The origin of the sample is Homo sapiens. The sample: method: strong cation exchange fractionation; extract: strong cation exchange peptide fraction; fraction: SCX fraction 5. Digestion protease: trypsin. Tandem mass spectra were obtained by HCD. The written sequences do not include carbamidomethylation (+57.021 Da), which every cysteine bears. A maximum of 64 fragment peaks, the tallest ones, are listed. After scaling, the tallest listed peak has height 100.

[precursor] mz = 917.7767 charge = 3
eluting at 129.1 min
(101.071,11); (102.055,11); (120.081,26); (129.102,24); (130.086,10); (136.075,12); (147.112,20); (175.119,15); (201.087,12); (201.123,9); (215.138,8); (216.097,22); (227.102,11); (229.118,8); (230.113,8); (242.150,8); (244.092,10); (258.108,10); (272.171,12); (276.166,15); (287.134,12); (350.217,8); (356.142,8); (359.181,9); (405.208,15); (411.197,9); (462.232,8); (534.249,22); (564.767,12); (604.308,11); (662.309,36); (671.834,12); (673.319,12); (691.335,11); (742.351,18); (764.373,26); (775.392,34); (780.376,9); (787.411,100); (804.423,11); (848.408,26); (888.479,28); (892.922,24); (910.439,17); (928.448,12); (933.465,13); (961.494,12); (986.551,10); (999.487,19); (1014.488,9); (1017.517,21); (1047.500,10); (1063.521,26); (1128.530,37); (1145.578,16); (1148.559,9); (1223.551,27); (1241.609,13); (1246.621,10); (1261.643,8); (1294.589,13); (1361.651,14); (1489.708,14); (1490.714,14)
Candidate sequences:
* FAKDAASLESQLQDTQELLQEETR at M+1, low
* FAKDAASLESQLQ[Deamidated]DTQELLQEETR, very low
Taxon: Homo sapiens
Precursor neutral mass: 2750.308 Da (M+1 peak)
Peak annotations for the leading candidate: 175.119 y1; 276.166 y2; 405.208 y3; 534.249 y4; 662.309 y5; 775.392 y6; 888.479 y7; 1017.517 y8; 1145.578 y9; 1246.621 y10; 1361.651 y11; 1489.708 y12; 462.232 b4; 604.308 b6; 691.335 b7; 804.423 b8; 933.465 b9; 1148.559 b11; 1261.643 b12; 201.123 int(SL); 216.097 int(SQ); 230.113 int(TQ); 242.150 int(QL); 244.092 int(QD); 258.108 int(QE); 101.071 imm. Q; 102.055 imm. E; 120.081 imm. F; 1490.714 y12 isotope